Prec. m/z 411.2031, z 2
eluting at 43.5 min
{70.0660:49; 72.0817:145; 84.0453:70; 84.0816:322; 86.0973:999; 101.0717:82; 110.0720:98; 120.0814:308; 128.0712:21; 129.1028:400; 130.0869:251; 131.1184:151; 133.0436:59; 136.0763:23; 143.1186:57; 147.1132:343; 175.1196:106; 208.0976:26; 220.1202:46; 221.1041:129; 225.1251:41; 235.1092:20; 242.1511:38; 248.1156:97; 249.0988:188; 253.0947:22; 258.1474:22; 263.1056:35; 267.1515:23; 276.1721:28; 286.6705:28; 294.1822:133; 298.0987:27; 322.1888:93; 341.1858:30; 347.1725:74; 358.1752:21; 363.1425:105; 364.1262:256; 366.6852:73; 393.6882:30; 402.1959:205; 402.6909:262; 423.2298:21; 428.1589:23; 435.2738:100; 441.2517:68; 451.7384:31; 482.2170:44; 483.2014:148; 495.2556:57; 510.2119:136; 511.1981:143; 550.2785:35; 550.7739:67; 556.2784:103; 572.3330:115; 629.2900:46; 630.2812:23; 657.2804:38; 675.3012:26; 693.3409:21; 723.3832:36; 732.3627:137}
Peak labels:
mz,ion
129.1028,y1-H2O+
147.1132,y1+
84.0816,K-NH3 immonium
402.6909,precursor-NH3++
130.0869,y1-NH3+
402.1959,precursor-H2O++
101.0717,a1+
347.1725,y6++
84.0453,E-H2O immonium
657.2804,b6-H2O+
675.3012,b6+
258.1474,y2-NH3+
693.3409,y6+
ID: QSETTQK (low, 55%)

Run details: The material is from Homo sapiens. The study asks how tyrosine phosphorylation of RIPK1 regulates TNF-induced cell death and inflammation. For the proteomics part, Flag-tagged human RIPK1 was overexpressed in HEK293T cells and immunoprecipitated to identify associated proteins, including candidate kinases, by LC-MS/MS of excised gel bands. Sample details: strain: HEK293T; material: cells; genotype: overexpression of Flag-tagged human RIPK1; treatment: anti-Flag pull-down of Flag-RIPK1; extract: anti-Flag immunoprecipitate, in-gel tryptic digest. Protease for the digest: trypsin. The mass spectrometer used was Orbitrap Fusion, with HCD as the fragmentation method.